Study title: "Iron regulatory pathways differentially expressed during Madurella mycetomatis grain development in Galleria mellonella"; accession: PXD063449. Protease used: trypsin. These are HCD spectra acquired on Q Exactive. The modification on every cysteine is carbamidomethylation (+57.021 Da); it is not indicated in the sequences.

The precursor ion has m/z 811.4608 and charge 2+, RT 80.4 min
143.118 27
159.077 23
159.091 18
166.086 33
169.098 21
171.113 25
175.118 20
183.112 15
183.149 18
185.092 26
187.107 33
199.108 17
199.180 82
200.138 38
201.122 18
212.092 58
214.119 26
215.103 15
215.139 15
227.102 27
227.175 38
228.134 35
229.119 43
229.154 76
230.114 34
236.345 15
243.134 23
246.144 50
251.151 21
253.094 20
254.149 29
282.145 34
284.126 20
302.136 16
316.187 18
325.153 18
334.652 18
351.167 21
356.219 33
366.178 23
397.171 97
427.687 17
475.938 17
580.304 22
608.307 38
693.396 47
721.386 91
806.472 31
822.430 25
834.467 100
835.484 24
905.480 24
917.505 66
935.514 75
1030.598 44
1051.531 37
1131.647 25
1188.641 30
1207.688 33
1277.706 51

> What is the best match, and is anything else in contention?
IIELDHLTITGAVNL
Chance of being right: 99%

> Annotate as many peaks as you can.
- 199.180: a2
- 227.175: b2
- 228.134: y2-H2O
- 229.119: y2-NH3
- 230.114: internal-TGA
- 246.144: y2
- 316.187: internal-TIT
- 356.219: b3
- 366.178: internal-LDH
- 721.386: b6
- 806.472: a7
- 834.467: b7
- 917.505: b8-H2O
- 935.514: b8
- 1030.598: b9-H2O
- 1131.647: b10-H2O
- 1277.706: b12

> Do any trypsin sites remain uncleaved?
No missed sites.

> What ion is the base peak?
Ion b7 is the peak at m/z 834.467: the first 7 residues (IIELDHL), charge 1+.